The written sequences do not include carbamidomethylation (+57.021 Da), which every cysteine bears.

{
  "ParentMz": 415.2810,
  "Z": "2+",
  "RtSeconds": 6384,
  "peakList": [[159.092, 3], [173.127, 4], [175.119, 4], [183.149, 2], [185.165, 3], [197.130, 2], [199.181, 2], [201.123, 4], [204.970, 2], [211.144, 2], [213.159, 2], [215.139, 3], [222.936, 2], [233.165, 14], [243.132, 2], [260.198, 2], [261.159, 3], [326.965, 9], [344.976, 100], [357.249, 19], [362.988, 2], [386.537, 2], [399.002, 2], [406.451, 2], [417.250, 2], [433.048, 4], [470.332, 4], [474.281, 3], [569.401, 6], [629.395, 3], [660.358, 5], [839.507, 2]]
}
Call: FIVIPLK
How sure: near certain, 99%
Runners-up: nothing close
Molecular formula: C43H72N8O8 | Monoisotopic mass: 828.5473 Da | Mass error: +0.2 ppm | Matched intensity: 22% | Bonds covered: 4 of 6 | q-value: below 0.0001 | Organism: Aquifex aeolicus
Explained peaks: 357.249 (y3), 233.165 (a2), 569.401 (y5), 470.332 (y4), 261.159 (b2), 260.198 (y2)

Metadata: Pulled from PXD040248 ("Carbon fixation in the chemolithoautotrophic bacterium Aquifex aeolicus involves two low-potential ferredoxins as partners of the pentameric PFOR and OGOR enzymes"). The sample was obtained from Aquifex aeolicus. Conditions of this sample: strain: VF5; material: cells; medium: SME mineral medium with thiosulfate under H2/CO2; time: late exponential phase; extract: total protein extract (5% SDS), S-Trap digestion. Digested with trypsin. Spectra were recorded on Q Exactive using HCD fragmentation.